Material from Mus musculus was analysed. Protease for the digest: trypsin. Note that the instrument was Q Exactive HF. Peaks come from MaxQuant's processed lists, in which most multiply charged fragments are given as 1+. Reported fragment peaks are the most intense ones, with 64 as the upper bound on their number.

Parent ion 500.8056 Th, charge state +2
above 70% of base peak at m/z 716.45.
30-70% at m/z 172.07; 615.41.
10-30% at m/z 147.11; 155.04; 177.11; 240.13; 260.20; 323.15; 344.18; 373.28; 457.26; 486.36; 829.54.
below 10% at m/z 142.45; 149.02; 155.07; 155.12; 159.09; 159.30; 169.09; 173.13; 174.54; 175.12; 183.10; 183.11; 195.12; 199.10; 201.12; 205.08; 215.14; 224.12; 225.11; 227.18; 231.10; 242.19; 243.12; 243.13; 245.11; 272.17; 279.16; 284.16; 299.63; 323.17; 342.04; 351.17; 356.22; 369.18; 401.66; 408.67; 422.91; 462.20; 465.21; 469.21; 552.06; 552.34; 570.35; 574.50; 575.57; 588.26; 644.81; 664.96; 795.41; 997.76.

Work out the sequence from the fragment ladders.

The precursor, m/z 500.8056 with charge state 2+, has neutral mass 999.597 Da.

y-ion series, C-terminus onward, starting at 19.018 (water plus a proton):
y1 147.11: +128.09 = K
y2 260.20: +113.09 = L/I
y3 373.28: +113.08 = L/I
y4 486.36: +113.08 = L/I
y5 615.41: +129.05 = E
y6 716.45: +101.04 = T
y7 829.54: +113.09 = L/I
Gap between the last y ion and the whole peptide (MH+): 171.06 = perhaps G + N (order unknown)

From these steps alone: [gap 171.06]LTELLLK. L is written for L/I.

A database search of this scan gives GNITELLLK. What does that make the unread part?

GN weighs 171.064, for the gap of 171.06.
Whole peptide: calculated 999.596 Da, measured 999.597.

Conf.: 99%
Annotated peaks: 147.11 y1 | 155.04 b2-17 | 172.07 b2 | 215.14 int IT | 227.18 int LL | 231.10 int TE | 242.19 y2-18 | 243.13 int EL | 260.20 y2 | 344.18 int ITE | 356.22 int ELL | 369.18 b4-17 | 373.28 y3 | 457.26 int ITEL | 486.36 y4 | 615.41 y5 | 716.45 y6 | 829.54 y7